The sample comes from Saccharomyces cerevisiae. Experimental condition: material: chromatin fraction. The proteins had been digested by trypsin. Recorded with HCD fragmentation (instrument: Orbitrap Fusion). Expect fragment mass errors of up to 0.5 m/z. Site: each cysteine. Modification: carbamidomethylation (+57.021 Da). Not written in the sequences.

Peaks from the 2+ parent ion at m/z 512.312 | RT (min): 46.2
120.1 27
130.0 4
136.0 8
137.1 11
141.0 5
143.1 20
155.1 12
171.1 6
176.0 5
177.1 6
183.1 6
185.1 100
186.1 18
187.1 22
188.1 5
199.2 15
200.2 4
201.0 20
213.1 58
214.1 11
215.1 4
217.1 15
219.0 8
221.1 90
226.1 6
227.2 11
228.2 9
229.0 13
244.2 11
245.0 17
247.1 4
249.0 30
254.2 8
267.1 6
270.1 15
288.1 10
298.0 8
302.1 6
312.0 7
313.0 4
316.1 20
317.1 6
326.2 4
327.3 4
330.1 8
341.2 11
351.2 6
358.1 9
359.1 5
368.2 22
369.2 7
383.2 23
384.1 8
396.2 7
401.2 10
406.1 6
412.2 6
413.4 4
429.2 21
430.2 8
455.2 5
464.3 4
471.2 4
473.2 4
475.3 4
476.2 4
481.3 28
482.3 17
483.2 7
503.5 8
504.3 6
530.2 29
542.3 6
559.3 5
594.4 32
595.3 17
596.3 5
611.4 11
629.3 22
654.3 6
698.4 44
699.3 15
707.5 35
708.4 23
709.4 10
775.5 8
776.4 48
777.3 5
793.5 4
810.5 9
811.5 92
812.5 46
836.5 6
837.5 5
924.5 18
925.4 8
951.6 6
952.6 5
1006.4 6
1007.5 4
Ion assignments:
y1 +K[Label:13C(6)15N(2)]	155.1
y2 +D	270.1
y3 +I	383.2
y4 +V	482.3
y5 +E	611.4
y6 +S	698.4
y7 +L	811.5
y8 +L	924.5
b2 +VL	213.1
b3 +L	326.2
b5 +SE	542.3
y1-H2O	137.1
y4-H2O	464.3
y7-H2O	793.5
a2	185.1
parent-H2O++	503.5
y3 13C	384.1
y4 13C	483.2
y6 13C	699.3
y7 13C	812.5
y8 13C	925.4
Possible identities:
1. VLLSEVIDK[Label:13C(6)15N(2)], firm, 99%
Calculated mass: 1022.6103 Da; Intensity explained: 35%; Bond coverage: 8 of 8; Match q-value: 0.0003; Neutral mass: 1022.609 Da; Order not fixed by the main ion series: none